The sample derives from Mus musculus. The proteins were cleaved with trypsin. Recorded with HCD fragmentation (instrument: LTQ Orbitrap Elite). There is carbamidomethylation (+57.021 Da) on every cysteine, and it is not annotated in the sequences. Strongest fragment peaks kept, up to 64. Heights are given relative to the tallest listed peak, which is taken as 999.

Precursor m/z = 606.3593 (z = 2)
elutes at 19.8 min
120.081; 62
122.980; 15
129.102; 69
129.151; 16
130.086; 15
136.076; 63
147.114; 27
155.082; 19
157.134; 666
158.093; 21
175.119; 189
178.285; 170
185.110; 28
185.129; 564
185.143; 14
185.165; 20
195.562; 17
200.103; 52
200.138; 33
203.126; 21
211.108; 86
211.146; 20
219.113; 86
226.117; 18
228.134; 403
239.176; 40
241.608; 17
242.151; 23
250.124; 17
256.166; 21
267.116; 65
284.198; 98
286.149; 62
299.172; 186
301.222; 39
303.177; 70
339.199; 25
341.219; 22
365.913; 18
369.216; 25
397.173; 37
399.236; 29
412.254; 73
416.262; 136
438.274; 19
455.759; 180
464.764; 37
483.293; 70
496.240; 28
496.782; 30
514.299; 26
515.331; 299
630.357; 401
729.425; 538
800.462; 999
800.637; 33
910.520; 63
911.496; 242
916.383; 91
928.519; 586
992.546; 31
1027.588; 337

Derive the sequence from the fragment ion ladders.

The precursor is at m/z 606.3593, its charge is 2+, and its neutral mass is 1210.704 Da.

We read the y series from the C-terminus, starting from water plus a proton (19.018):
y1 175.119: +156.101 = R
y2 303.177: +128.058 = Q
y3 416.262: +113.085 = L/I
y4 515.331: +99.069 = V
y5 630.357: +115.026 = D
y6 729.425: +99.068 = V
y7 800.462: +71.037 = A
y8 928.519: +128.057 = Q
y9 1027.588: +99.069 = V
Difference between MH+ and the last y ion: 184.12 = a gap, perhaps A + L/I

In the b series, reading runs from the N-terminus and begins at a proton (1.007):
b2 185.129: +184.122 = a gap, perhaps A + L/I
b3 284.198: +99.069 = V
b4 412.254: +128.056 = Q
b5 483.293: +71.039 = A

Combined: <gap 184.122>VQAVDVLQR. These steps give only the mass of each gap. L = Leu or Ile.

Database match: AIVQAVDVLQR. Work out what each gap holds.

AI weighs 184.121, for the gap of 184.122.
The whole peptide comes to 1210.703 Da, against 1210.704 measured.

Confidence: secure
Fragment assignments: [(157.134, "a2"), (158.093, "y1-NH3"), (175.119, "y1"), (185.129, "b2"), (200.103, "int. QA"), (200.138, "int. VQ-CO"), (228.134, "int. VQ"), (242.151, "int. LQ"), (284.198, "b3"), (286.149, "y2-NH3"), (299.172, "int. VQA"), (303.177, "y2"), (341.219, "int. IVQ"), (399.236, "y3-NH3"), (412.254, "b4"), (416.262, "y3"), (455.759, "y8-H2O 2+"), (464.764, "y8 2+"), (483.293, "b5"), (514.299, "y9 2+"), (515.331, "y4"), (630.357, "y5"), (729.425, "y6"), (800.462, "y7"), (911.496, "y8-NH3"), (928.519, "y8"), (1027.588, "y9")]